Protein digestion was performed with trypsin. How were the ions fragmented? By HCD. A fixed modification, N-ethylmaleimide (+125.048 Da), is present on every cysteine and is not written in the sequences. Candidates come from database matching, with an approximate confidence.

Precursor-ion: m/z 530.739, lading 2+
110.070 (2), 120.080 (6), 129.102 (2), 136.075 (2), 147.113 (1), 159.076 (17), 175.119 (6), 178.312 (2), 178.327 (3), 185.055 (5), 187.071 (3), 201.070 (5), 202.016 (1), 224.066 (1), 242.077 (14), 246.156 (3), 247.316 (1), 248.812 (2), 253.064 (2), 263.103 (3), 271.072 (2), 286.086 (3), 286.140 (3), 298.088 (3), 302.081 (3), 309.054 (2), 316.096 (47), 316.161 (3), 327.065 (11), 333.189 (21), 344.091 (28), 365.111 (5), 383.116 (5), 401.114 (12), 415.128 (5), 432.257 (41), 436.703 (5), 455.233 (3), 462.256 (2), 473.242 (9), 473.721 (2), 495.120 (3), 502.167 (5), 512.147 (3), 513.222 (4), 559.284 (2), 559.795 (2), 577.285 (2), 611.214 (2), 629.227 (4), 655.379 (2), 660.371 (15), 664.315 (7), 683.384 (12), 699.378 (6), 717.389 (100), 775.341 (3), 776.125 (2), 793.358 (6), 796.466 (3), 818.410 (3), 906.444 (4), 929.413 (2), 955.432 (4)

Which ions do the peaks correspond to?
175.119 (y1+), 246.156 (y2+), 333.189 (y3+), 432.257 (y4+), 660.371 (y6+), 717.389 (y7+), 344.091 (b2+), 401.114 (b3+), 629.227 (b5+), 316.161 (y3-NH3+), 699.378 (y7-H2O+), 512.147 (b4-H2O+), 611.214 (b5-H2O+), 316.096 (a2+), 159.076 (SA internal), 187.071 (GE internal), 286.086 (CG internal), 286.140 (GEV internal), 415.128 (CGE internal)

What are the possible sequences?
DCGEVVSAR [99%]